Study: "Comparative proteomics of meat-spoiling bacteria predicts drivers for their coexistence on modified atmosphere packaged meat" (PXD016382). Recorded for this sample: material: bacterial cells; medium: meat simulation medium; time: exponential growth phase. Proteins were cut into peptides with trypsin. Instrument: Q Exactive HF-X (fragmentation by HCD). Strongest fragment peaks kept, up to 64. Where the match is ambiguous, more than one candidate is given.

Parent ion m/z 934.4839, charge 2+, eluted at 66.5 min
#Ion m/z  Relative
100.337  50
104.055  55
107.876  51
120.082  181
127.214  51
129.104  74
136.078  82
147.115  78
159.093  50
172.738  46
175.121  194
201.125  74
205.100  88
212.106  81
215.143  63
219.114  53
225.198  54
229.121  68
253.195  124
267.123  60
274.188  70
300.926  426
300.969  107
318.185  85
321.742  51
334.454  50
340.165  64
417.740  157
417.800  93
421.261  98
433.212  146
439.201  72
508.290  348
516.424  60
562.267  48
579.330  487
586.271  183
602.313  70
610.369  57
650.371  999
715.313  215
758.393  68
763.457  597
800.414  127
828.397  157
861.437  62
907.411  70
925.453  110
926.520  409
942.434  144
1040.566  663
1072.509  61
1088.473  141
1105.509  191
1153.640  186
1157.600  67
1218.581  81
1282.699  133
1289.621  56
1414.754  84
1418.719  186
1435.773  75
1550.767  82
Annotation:
y(1): 175.121
y(2): 274.188
y(3): 421.261
y(4): 508.290
y(5): 579.330
y(6): 650.371
y(7): 763.457
y(8): 926.520
y(9): 1040.566
y(10): 1153.640
y(11): 1282.699
y(12): 1435.773
y(13): 1550.767
b(2): 205.100
b(3): 318.185
b(4): 433.212
b(5): 586.271
b(6): 715.313
b(7): 828.397
b(8): 942.434
b(9): 1105.509
b(10): 1218.581
b(11): 1289.621
y(12)-NH3: 1418.719
b(9)-NH3: 1088.473
int(LD-CO): 201.125
int(LD): 229.121
int(GLDH[Oxidation]): 439.201
immonium F: 120.082
immonium Y: 136.078
Proposed sequence: FGLDH[Oxidation]EINYIAASFVR [fairly confident, 90%]
Formula: C86H126N22O25
Theoretical neutral mass: 1866.9264 Da
Precursor mass error: +14.3 ppm
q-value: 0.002
Taxon: Leuconostoc gelidum
Order not shown by the fragments: F1-G2